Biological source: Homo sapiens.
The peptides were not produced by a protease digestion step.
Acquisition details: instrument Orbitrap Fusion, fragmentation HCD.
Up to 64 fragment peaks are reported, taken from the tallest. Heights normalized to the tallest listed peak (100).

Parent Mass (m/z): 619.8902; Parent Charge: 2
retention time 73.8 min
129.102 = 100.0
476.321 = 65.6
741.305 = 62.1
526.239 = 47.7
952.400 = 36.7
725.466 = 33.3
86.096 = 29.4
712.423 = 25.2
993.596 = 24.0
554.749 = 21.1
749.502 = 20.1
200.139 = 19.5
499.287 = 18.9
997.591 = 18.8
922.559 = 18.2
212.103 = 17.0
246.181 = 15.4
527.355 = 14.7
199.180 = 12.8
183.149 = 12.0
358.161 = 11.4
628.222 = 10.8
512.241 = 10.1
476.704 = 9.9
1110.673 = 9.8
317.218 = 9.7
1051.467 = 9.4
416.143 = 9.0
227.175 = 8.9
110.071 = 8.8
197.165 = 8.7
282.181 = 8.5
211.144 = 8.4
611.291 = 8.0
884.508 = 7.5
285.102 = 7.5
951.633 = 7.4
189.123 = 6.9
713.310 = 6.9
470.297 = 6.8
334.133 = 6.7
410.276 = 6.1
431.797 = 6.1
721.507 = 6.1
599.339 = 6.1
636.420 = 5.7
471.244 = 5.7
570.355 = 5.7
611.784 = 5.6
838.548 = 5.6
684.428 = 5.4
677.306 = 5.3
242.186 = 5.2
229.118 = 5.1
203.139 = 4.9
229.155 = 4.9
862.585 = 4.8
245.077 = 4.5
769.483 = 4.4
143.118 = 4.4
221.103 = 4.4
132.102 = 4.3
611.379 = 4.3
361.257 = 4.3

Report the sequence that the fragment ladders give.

The precursor appears at m/z 619.8902 with charge 2+; its neutral mass is 1237.766 Da.

y series | from C-terminus | start H2O + H+ (19.018):
y2 246.181: +227.163 = a gap that fits K + V (order open)
y3 317.218: +71.037 = A
y5 527.355: +210.137 = a gap that fits L/I + P (order open)
y7 769.483: +242.128 = a gap that fits E + L/I, or K + N (order open)
y8 884.508: +115.025 = D
y9 997.591: +113.083 = L/I
y10 1110.673: +113.082 = L/I
MH+ - last y ion: 128.10 = K

b series, N-terminal end first, starting from the mass of a proton (1.007):
b2 242.186: +241.179 = a gap that fits K + L/I (order open)
b4 470.297: +228.111 = a gap that fits D + L/I, or E + V, or M + P (order open)
b5 599.339: +129.042 = E
b6 712.423: +113.084 = L/I
b8 922.559: +210.136 = a gap that fits L/I + P (order open)
b9 993.596: +71.037 = A
From the final b ion to the whole peptide (MH+ minus water): 227.17 = a gap that fits K + V (order open)

Together the steps give KLLDEL[gap 210.136]A[gap 227.163], with each open stretch written as its mass. Any L could be I.

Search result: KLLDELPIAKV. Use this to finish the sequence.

210.136 = PI (calculated 210.137)
227.163 = KV (calculated 227.163)
Its calculated mass is 1237.765 Da, and the precursor gives 1237.766.

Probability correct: 99%
Peak annotations:
86.096 → imm. L/I
229.155 → y2-NH3
242.186 → b2
246.181 → y2
282.181 → PIA internal
317.218 → y3
358.161 → LDE internal
410.276 → PIAK internal
470.297 → b4
471.244 → LLDE internal
527.355 → y5
599.339 → b5
611.379 → precursor-NH3(2+)
684.428 → a6
712.423 → b6
769.483 → y7
884.508 → y8
922.559 → b8
993.596 → b9
997.591 → y9
1110.673 → y10
Likely also present: HM(+15.99)MPDLPNVGL (2+, m/z 620.30): y1 132.102, y2 189.123, b2 285.102, b3 416.143, y5 499.287, b5 628.222, b6 741.305, b8 952.400, b9 1051.467